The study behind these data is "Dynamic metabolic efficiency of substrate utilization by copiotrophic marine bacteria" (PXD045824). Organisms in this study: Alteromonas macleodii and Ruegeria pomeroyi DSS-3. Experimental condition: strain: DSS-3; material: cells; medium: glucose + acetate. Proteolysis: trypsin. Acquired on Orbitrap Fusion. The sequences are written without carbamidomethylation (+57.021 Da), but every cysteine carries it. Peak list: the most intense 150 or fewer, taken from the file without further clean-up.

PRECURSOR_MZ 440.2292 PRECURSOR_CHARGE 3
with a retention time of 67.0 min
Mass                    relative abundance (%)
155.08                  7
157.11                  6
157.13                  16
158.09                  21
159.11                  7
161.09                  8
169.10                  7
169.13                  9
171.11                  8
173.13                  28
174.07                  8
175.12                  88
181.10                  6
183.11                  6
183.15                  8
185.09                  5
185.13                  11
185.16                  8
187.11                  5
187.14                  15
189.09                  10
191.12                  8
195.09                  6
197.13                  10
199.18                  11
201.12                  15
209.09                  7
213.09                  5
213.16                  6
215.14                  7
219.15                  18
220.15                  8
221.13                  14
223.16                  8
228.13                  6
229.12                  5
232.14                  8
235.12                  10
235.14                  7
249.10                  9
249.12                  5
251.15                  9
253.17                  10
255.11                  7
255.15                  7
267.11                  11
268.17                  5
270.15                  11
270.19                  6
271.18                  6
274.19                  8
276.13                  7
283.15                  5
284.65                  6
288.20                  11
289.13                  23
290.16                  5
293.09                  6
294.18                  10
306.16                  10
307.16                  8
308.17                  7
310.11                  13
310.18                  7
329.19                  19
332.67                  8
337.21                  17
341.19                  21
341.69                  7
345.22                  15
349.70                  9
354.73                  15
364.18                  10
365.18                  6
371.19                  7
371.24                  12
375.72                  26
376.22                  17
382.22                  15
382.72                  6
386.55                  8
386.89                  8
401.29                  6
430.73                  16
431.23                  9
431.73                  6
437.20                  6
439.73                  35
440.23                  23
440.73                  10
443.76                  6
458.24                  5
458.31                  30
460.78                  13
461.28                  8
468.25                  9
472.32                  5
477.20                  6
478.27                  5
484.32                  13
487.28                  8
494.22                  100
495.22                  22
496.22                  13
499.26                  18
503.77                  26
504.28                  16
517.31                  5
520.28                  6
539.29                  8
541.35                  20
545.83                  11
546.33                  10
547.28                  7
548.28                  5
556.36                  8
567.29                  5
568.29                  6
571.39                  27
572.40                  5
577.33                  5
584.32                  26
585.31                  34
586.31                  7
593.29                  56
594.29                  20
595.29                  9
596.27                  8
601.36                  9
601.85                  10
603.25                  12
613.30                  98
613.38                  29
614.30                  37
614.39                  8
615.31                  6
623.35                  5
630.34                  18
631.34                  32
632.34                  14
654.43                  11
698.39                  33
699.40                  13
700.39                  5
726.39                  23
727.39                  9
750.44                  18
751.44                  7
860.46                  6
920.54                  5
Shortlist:
#1 IRDNNLVGMMR, probability 0.99
Elemental formula: C53H95N19O16S2
Monoisotopic mass: 1317.6646 Da
Explained intensity: 33%
Backbone bonds with an ion: 7 of 10
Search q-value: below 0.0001
Taxon: Ruegeria pomeroyi
Observed mass: 1317.666 Da
Explained peaks: y1-H2O (157.11), y1-NH3 (158.09), y1 (175.12), b2-NH3 (253.17), b2 (270.19), y2-NH3 (289.13), y2 (306.16), b5^2 (307.16), prec^3 (440.23), y4-NH3 (477.20), y4 (494.22), y4 isotope (495.22), b4 (499.26), a5 (585.31), a5 isotope (586.31), y5 (593.29), y5 isotope (594.29), y5 2nd isotope (595.29), b5-NH3 (596.27), b5 (613.30), a6 (698.39), a6 isotope (699.40), b6 (726.39), b6 isotope (727.39)